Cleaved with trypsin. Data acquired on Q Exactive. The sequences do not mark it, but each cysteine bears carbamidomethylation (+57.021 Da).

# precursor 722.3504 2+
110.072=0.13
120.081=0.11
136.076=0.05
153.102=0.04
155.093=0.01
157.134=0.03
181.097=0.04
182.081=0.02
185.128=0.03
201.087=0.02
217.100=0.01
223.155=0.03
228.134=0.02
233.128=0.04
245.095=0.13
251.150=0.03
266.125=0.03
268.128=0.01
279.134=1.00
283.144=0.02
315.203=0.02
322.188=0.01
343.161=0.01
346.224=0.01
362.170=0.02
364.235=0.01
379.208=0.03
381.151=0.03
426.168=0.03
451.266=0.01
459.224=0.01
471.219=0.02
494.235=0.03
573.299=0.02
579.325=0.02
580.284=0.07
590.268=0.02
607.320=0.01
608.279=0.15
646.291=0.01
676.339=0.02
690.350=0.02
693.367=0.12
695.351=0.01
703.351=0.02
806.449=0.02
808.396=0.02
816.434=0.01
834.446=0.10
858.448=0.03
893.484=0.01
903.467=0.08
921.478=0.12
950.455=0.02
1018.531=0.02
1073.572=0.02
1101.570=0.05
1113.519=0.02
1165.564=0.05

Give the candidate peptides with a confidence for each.
GGIDGAHILSPM(ox)PY (prob. 99%)

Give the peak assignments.
182.081 (y1); 279.134 (y2); 426.168 (y3); 228.134 (b3); 343.161 (b4); 471.219 (b6); 608.279 (b7); 834.446 (b9); 921.478 (b10); 1018.531 (b11); 1165.564 (b12); 362.170 (y3-CH4SO); 459.224 (y4-CH4SO); 590.268 (b7-H2O); 703.351 (b8-H2O); 816.434 (b9-H2O); 903.467 (b10-H2O); 1101.570 (b12-CH4SO); 580.284 (a7); 806.449 (a9); 893.484 (a10); 690.350 (prec-CH4SO^2+); 217.100 (internal-PM(ox)-CO); 223.155 (internal-HI-CO); 245.095 (internal-PM(ox)); 251.150 (internal-HI); 266.125 (internal-GAH); 322.188 (internal-AHI); 364.235 (internal-HIL); 379.208 (internal-GAHI); 381.151 (internal-DGAH); 451.266 (internal-HILS); 110.072 (immonium H); 136.076 (immonium Y)

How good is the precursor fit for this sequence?
The expected m/z is 722.3505, making the error -0.1 ppm.

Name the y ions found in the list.
y1, y2 and y3.

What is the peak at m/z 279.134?
The peak at m/z 279.134 is assigned to y2, which represents the last 2 residues (PY), charge 1+.